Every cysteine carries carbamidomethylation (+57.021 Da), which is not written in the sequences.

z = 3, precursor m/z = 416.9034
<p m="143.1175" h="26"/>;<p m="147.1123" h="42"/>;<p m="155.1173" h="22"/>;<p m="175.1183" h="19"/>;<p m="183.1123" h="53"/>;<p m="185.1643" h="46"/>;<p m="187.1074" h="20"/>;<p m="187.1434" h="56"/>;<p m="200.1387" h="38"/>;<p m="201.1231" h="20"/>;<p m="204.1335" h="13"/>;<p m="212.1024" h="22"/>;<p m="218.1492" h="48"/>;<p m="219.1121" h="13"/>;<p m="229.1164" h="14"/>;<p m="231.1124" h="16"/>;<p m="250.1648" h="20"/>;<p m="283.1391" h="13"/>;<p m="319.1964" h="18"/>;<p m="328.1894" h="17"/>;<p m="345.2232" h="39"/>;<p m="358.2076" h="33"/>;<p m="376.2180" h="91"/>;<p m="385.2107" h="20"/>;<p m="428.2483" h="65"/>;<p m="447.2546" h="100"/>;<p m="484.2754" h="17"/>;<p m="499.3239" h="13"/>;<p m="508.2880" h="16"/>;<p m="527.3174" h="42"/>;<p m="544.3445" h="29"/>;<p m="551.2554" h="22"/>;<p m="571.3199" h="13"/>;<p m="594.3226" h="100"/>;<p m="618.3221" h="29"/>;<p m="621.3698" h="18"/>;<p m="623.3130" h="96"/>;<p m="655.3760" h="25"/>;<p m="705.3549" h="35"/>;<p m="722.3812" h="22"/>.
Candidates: {"AKLDVQFAGTAK": 0.99}
PTMs: none
Precursor mass error: +0.8 ppm
Protein: Filamin-C (FLNC, Q14315)
Assignments: 447.2546 -> y5 | 594.3226 -> y6 | 376.2180 -> y4 | 428.2483 -> b4 | 183.1123 -> b2-NH3 | 218.1492 -> y2 | 147.1123 -> y1 | 527.3174 -> b5 | 200.1387 -> b2 | 705.3549 -> y7-NH3 | 358.2076 -> y4-H2O | 655.3760 -> b6 | 722.3812 -> y7 | 201.1231 -> y2-NH3 | 319.1964 -> y3 | 328.1894 -> b6^2+ | 229.1164 -> internal LD | 499.3239 -> a5 | 219.1121 -> internal FA

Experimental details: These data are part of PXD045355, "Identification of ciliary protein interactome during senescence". Sampled organism(s): Homo sapiens. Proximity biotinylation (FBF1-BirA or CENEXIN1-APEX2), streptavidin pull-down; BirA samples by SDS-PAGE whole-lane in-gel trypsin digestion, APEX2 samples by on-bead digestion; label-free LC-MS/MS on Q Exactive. Recorded for this sample: strain: RPTEC/TERT1; material: renal proximal tubular epithelial cells; genotype: APEX2 only; extract: streptavidin enrichment of biotinylated proteins. The enzyme used for digestion was trypsin. Tandem mass spectra were obtained on Q Exactive.